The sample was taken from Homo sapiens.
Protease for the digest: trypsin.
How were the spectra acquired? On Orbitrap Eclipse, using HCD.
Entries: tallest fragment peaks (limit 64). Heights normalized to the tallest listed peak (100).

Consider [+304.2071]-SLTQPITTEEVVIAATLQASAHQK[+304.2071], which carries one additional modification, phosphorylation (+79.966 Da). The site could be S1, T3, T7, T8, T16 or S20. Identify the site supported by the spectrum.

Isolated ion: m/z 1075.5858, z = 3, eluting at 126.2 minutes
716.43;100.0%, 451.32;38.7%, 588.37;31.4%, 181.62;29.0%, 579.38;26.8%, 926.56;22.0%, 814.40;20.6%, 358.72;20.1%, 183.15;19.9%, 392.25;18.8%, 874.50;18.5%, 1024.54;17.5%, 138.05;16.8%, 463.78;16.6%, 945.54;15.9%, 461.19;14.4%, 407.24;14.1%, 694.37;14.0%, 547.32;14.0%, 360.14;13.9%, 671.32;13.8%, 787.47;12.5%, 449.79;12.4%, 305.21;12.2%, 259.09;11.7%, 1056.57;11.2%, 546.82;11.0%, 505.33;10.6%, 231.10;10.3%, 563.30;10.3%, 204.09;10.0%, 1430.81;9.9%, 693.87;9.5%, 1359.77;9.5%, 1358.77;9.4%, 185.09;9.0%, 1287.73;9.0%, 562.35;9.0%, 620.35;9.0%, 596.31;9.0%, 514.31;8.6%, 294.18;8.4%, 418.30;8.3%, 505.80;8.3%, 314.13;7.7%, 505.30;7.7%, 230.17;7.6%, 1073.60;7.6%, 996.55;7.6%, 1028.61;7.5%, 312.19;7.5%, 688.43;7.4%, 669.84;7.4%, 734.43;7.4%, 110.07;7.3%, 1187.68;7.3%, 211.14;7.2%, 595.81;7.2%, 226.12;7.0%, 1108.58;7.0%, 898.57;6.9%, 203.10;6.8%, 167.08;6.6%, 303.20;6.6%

Answer: T3 ([+304.2071]-SLT[+79.9663]QPITTEEVVIAATLQASAHQK[+304.2071]). When tested against b1 at 392.25 and b2 at 505.33, the placement at T3 holds and the placement at S1 does not. The assignment to T3 agrees with b4 at 814.40 and b6 at 1024.54, while the assignment to T7 does not. Compatible with b4 at 814.40 and b6 at 1024.54: T3. Not compatible: T8.

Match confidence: almost certain, 99%
Peak labels:
ion	m/z
imm H	110.07
internal-PI-CO	183.15
internal-TT-H2O	185.09
internal-TT	203.10
internal-PI	211.14
internal-QP	226.12
internal-TE	231.10
internal-EE	259.09
internal-PIT-H2O	294.18
whole tag	305.21
internal-PIT	312.19
internal-TEE	360.14
b1	392.25
y1	451.32
internal-TTEE	461.19
b2	505.33
y2-NH3	562.35
y2	579.38
b3-H3PO4	588.37
internal-PITTEE	671.32
y4	787.47
b4	814.40
y5	874.50
b6-H3PO4	926.56
y6	945.54
b6	1024.54
y7-NH3	1056.57
y7	1073.60
y9	1287.73
y10	1358.77
y10 isotope	1359.77